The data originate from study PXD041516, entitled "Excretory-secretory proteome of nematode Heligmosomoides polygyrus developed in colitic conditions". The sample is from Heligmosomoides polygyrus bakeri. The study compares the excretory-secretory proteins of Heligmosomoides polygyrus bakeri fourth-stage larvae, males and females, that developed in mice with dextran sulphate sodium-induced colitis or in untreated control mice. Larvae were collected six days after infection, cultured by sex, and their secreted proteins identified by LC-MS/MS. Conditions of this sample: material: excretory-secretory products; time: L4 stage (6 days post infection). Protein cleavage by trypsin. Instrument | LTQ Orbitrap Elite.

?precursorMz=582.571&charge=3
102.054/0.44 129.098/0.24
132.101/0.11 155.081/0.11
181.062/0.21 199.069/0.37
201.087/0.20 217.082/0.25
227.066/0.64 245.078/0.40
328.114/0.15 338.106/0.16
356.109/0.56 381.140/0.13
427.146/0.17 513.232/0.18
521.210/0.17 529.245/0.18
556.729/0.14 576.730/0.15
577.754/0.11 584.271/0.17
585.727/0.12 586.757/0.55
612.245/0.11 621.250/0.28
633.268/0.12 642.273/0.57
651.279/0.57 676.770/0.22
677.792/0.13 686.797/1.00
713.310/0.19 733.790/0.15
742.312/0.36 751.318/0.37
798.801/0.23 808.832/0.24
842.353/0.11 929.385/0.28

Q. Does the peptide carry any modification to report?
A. No, none to report.

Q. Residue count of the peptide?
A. 15 residues long.

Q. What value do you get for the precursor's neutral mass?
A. From (m/z − 1.00728) × 3 we get 1744.691 Da.

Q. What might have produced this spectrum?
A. EDEAEDKSEEAHDEL
Probability: 0.99

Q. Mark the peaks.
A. 102.054 a1, 132.101 y1, 201.087 internal EA, 217.082 a2, 227.066 b2-H2O, 245.078 b2, 356.109 b3-H2O, 427.146 b4-H2O, 513.232 y4, 529.245 y9^2, 577.754 y10-H2O^2, 584.271 y5, 586.757 y10^2, 642.273 y11-H2O^2, 651.279 y11^2, 676.770 b12-H2O^2, 677.792 y12-H2O^2, 686.797 y12^2, 713.310 y6, 742.312 y13-H2O^2, 751.318 y13^2, 798.801 b14-H2O^2, 808.832 y14^2, 842.353 y7, 929.385 y8

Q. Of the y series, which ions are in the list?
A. y1, y4, y5, y6, y7, y8, y9, y10, y11, y12, y13 and y14.

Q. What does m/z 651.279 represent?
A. That peak, m/z 651.279, is y11^2: the last 11 residues (EDKSEEAHDEL), charge 2+.

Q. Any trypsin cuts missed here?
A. It contains 1, located after K7.